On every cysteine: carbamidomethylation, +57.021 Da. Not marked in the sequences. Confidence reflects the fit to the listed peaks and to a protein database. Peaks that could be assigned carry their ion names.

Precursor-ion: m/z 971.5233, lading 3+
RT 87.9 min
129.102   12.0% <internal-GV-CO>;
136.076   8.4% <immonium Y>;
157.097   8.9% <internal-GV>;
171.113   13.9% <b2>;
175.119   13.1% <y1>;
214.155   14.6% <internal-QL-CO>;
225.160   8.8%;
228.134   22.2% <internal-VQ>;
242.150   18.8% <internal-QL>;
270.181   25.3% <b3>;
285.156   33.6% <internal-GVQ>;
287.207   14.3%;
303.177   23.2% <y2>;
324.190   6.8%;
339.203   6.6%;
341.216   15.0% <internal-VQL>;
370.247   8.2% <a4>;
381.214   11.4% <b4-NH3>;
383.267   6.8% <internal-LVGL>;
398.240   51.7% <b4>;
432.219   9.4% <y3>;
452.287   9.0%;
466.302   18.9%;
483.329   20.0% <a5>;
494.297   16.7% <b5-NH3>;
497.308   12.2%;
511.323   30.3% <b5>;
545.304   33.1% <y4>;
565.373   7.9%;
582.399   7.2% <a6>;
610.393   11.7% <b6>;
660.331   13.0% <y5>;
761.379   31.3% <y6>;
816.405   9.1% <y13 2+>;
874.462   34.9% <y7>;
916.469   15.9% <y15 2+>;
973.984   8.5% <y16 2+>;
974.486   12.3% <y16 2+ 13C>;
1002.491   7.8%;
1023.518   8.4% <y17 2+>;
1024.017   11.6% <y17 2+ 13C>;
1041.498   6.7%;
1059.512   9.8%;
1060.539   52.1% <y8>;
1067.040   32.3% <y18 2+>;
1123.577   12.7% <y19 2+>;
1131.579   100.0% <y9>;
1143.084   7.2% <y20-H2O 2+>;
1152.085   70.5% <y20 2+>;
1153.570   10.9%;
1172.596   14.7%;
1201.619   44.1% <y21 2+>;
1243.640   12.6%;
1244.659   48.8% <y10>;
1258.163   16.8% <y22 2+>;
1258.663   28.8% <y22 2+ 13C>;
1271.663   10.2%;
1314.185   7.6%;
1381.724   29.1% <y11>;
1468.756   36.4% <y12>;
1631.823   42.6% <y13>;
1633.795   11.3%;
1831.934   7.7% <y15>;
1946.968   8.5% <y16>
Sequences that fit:
1. LGVQLVGLSVDSIYSHIAWLTDIEQR, probability 99%
Modified residues: none
Formula: C132H210N34O40
Explained intensity: 86%
Backbone bonds with an ion: 23 of 25
Observed mass: 2911.548 Da
Order not shown by the fragments: L1-G2, S12-I13

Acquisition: Conditions of this sample: organism: Metallosphaera javensis; material: whole cells; treatment: none (host monoculture). Enzyme: trypsin. Acquisition details: instrument Orbitrap Exploris 480, fragmentation HCD.